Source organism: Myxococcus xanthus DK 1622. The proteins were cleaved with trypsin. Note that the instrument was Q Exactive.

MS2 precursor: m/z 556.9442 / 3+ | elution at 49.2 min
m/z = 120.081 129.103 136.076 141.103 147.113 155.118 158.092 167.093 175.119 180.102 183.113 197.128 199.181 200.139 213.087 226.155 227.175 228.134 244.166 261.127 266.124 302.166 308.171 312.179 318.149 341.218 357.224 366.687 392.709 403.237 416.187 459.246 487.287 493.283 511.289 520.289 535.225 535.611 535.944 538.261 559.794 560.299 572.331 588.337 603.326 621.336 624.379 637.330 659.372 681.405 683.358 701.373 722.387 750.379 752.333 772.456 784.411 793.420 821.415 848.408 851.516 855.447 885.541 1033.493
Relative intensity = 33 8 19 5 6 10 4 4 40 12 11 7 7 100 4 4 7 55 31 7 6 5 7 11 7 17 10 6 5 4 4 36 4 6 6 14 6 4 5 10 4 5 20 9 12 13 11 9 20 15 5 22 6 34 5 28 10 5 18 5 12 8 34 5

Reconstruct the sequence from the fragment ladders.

Since the precursor at m/z 556.9442 has charge 3+, its neutral mass is 1667.811 Da.

y ladder (C-terminus first), start = water + proton (19.018):
y1 175.119: +156.101 = R
y2 312.179: +137.060 = H
y3 459.246: +147.067 = F
y4 572.331: +113.085 = L/I
y5 701.373: +129.042 = E
y6 848.408: +147.035 = M(+15.99)
From: last y ion; to: whole peptide (MH+); difference: 820.41 = unidentified residues

Reading the b ions from the N-terminus, with a proton (1.007) as the start:
b ion 357.224: +356.217 = unidentified residues
b ion 520.289: +163.065 = Y
b ion 621.336: +101.047 = T
b ion 750.379: +129.043 = E
b ion 821.415: +71.036 = A

Reading, N- to C-terminus: [356.217 Da]YTEAM(ox)ELFHR (unresolved stretches are given as masses). Any L could be I.

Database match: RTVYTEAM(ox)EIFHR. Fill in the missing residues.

356.217 = RTV (calculated 356.217)
Its calculated mass is 1667.809 Da, and the precursor gives 1667.811.

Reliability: very strong, 99%
Marked peaks: {"y1": 175.119, "y3": 459.246, "b6": 750.379, "Imm-F": 120.081, "y5": 701.373, "y4": 572.331, "Imm-Y": 136.076, "b7": 821.415, "b4": 520.289, "b5": 621.336, "b5-H2O": 603.326, "y2": 312.179, "y6-CH4SO": 784.411, "b3": 357.224, "y7-CH4SO": 855.447, "a6": 722.387, "b6-H2O^2": 366.687, "y5-H2O": 683.358, "a7": 793.420, "precursor-CH4SO^3 iso1": 535.944, "b5-H2O^2": 302.166, "y6": 848.408, "b9-CH4SO": 1033.493, "y1-NH3": 158.092, "precursor-CH4SO^3": 535.611}